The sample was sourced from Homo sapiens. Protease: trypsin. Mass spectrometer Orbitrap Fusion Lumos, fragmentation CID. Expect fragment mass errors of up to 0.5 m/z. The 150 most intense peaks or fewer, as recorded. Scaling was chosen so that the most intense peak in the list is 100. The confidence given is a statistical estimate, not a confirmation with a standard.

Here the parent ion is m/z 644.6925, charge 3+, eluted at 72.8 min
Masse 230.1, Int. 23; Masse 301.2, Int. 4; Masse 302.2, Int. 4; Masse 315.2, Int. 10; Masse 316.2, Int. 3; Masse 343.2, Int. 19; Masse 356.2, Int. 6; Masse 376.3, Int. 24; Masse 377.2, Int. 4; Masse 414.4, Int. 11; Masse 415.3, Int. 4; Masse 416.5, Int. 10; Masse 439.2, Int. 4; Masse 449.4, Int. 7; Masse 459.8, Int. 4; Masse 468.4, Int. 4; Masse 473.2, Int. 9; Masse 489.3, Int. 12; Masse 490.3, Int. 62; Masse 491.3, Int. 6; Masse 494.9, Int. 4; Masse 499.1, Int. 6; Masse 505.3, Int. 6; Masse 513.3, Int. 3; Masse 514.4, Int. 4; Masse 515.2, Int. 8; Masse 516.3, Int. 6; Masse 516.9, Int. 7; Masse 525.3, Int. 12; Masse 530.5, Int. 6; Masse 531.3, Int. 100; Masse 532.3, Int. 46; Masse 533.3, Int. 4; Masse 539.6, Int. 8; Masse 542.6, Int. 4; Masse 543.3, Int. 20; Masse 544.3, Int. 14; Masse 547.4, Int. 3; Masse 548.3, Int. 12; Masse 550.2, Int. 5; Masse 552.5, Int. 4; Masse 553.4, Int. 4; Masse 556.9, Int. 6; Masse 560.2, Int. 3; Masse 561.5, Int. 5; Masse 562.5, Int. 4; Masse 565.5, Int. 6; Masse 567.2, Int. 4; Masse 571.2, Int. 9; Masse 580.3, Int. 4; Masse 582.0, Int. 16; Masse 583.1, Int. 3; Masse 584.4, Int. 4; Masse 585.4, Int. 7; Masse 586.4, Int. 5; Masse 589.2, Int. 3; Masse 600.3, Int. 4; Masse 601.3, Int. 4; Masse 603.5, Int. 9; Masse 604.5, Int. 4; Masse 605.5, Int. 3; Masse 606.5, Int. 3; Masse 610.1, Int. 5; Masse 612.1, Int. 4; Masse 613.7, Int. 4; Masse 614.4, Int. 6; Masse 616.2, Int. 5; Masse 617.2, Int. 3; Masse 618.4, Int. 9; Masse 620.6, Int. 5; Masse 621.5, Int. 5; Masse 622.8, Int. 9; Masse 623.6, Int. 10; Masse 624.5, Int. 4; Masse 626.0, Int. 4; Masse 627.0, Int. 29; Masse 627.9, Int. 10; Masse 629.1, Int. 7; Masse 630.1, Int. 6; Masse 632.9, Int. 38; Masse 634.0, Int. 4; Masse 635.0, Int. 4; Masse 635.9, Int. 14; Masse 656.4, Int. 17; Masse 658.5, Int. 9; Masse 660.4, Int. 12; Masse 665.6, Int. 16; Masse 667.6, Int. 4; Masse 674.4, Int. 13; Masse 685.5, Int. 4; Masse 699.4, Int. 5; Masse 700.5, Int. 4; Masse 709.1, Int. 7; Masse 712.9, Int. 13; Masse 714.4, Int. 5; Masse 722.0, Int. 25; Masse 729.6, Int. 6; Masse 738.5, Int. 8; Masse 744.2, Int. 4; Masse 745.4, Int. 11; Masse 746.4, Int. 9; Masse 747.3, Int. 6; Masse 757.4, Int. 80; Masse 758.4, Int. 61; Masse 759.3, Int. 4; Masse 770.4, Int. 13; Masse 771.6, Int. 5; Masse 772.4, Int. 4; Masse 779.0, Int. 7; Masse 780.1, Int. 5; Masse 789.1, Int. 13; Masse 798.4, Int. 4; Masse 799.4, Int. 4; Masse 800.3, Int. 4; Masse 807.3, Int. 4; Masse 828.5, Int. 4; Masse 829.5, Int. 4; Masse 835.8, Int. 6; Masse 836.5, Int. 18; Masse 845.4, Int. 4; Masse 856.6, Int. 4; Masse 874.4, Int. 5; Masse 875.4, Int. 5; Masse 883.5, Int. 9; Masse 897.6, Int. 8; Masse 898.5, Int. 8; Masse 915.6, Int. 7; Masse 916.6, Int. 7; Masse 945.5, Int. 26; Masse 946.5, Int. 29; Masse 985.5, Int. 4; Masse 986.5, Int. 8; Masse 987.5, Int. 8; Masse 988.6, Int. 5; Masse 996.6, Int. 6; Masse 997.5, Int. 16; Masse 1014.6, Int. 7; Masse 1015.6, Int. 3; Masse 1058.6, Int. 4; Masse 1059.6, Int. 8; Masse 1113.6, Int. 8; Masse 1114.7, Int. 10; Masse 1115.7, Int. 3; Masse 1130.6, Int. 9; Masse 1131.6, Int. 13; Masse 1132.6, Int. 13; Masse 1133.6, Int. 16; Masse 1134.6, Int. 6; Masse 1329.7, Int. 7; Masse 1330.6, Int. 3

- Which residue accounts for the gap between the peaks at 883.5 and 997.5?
  The gap equals 114.0 and corresponds to asparagine (N), which has a residue mass of 114.0.

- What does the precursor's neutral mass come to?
  1931.056 Da [(m/z − 1.00728) × 3].

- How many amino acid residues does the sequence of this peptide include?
  The peptide is 16 residues long.

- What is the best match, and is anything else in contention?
  EILTQGQINSTSGLNK(tmt) (almost certain, 99%)

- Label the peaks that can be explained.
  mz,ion
376.3,y1
490.3,y2
603.5,y3
660.4,y4
525.3,y8++
582.0,y9++
674.4,y11++
789.1,y13++
356.2,b3
770.4,b7
883.5,b8
997.5,b9
722.0,b14++
473.2,y2-NH3
656.4,b13-H2O++
712.9,b14-H2O++
665.6,b13++ or y11-H2O++
377.2,y1 iso1
491.3,y2 iso1
604.5,y3 iso1
771.6,b7 iso1